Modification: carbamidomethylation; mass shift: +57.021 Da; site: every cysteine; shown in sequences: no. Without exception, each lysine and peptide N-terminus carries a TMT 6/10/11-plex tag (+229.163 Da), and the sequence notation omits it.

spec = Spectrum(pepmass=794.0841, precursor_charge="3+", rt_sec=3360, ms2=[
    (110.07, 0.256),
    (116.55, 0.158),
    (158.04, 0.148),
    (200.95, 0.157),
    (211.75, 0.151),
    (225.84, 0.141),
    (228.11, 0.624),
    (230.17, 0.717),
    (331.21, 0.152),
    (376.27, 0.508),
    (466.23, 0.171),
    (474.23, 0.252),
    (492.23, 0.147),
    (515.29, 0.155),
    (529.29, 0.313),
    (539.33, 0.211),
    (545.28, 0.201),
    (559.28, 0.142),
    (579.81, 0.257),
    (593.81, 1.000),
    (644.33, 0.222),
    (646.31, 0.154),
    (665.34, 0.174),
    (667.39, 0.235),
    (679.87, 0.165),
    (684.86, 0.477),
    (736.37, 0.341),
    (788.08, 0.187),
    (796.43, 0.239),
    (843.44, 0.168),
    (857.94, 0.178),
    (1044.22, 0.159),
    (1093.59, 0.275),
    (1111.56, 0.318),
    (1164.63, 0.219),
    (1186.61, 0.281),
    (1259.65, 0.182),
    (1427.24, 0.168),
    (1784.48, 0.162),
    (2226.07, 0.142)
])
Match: EDTAERSVVAPSLEQYK - confident, 99%
Calculated monoisotopic mass: 2379.2687 Da; Matched intensity: 39%; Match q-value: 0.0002; Organism: Mus musculus; Precursor neutral mass: 2379.230 Da; Order not fixed by the main ion series: E1-D2, T3-A4, E5-R6, S7-V8, P11-S12
Ion assignments:
mz,ion
230.17,whole tag
331.21,a1
376.27,y1
466.23,b6²⁺
474.23,b2
539.33,y2
559.28,b8²⁺
644.33,b10²⁺
646.31,b4
667.39,y3
736.37,b12²⁺
788.08,prec-H2O³⁺
796.43,y4
1093.59,y7
1164.63,y8

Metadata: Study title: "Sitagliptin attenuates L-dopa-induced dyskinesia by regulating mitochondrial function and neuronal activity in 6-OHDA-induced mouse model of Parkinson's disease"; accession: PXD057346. The sample analysed here came from Mus musculus. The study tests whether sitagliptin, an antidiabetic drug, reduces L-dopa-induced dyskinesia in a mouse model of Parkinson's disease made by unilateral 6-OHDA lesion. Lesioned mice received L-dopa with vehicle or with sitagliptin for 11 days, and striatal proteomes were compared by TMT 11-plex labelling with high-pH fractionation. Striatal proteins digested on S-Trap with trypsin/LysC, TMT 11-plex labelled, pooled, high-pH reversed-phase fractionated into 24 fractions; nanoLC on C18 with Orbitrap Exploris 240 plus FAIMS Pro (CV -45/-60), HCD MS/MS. Sample details: run type: fraction series; material: striatum; mixed conditions: vehicle + L-dopa and sitagliptin + L-dopa; fraction: fraction 09. Protease for the digest: trypsin. The spectra come from Orbitrap Exploris 240, and fragmentation was by HCD.